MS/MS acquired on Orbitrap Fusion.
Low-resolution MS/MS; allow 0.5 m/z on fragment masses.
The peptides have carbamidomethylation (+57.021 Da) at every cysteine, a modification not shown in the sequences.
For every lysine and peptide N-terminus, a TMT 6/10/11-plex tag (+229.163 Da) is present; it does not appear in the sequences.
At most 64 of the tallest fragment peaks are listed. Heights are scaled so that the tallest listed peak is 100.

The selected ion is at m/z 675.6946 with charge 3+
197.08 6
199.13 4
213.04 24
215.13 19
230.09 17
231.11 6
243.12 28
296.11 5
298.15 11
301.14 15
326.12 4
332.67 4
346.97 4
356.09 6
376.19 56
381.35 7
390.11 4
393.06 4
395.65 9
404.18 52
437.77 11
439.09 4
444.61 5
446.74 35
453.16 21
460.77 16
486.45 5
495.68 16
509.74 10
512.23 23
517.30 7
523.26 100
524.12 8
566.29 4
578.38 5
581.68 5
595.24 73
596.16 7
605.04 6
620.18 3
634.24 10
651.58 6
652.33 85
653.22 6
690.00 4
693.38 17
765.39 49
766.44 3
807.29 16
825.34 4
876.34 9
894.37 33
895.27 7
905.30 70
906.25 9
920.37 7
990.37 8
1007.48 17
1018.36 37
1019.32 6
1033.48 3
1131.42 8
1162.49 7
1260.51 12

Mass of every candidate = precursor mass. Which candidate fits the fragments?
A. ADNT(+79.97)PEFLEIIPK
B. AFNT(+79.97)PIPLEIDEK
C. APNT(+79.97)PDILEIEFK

C, namely APNT(+79.97)PDILEIEFK.

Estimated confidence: 0.99
Ions assigned:
  298.15 b4-H3PO4++
  301.14 b1
  376.19 y1
  395.65 b5++
  404.18 b6-H3PO4++
  453.16 b6++
  460.77 b7-H3PO4++
  495.68 y6-NH3++ or y6-H2O++
  509.74 b7++
  512.23 b3
  517.30 b8-H3PO4++
  523.26 y2
  524.12 y2 M+1
  566.29 b8++
  581.68 b9-H3PO4++
  595.24 b4-H3PO4
  596.16 b4-H3PO4 M+1
  634.24 y3-H2O
  652.33 y3
  653.22 y3 M+1
  693.38 b4
  765.39 y4
  766.44 y4 M+1
  807.29 b6-H3PO4
  825.34 b12++
  876.34 y5-H2O
  894.37 y5
  895.27 y5 M+1
  905.30 b6
  906.25 b6 M+1
  920.37 b7-H3PO4
  1007.48 y6
  1018.36 b7
  1019.32 b7 M+1
  1033.48 b8-H3PO4
  1131.42 b8
  1162.49 b9-H3PO4
  1260.51 b9